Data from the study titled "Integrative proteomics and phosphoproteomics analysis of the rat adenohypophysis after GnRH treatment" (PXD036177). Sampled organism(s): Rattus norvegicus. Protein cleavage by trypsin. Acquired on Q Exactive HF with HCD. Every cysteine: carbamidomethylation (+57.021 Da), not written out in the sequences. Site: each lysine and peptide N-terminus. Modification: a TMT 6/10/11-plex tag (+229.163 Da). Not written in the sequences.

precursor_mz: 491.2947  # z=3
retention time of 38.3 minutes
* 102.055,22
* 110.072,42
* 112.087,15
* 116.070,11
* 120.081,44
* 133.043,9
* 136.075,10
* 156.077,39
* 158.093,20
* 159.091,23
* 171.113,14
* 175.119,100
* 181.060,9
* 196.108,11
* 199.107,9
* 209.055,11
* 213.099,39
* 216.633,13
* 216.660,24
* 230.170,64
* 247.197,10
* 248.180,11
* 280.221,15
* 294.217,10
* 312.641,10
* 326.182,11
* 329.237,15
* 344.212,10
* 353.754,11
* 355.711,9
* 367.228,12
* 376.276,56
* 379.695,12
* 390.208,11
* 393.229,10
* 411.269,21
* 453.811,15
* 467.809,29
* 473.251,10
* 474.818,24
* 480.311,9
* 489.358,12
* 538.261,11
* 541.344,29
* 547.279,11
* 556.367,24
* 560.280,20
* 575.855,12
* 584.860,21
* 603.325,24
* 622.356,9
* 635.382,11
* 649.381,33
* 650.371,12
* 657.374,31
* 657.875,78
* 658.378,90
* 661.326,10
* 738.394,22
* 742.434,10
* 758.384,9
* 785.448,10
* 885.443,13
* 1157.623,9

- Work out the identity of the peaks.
  175.119 -> y(1); 538.261 -> y(4); 885.443 -> y(7); 294.217 -> b(1)²⁺; 411.269 -> b(3)²⁺; 467.809 -> b(4)²⁺; 541.344 -> b(5)²⁺; 584.860 -> b(6)²⁺; 649.381 -> b(7)²⁺; 158.093 -> y(1)-NH3; 575.855 -> b(6)-H2O²⁺; 102.055 -> immonium E; 112.087 -> immonium R-NH3; 120.081 -> immonium F; 230.170 -> intact tag

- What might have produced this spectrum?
  1. KFSLFSER, probability 99%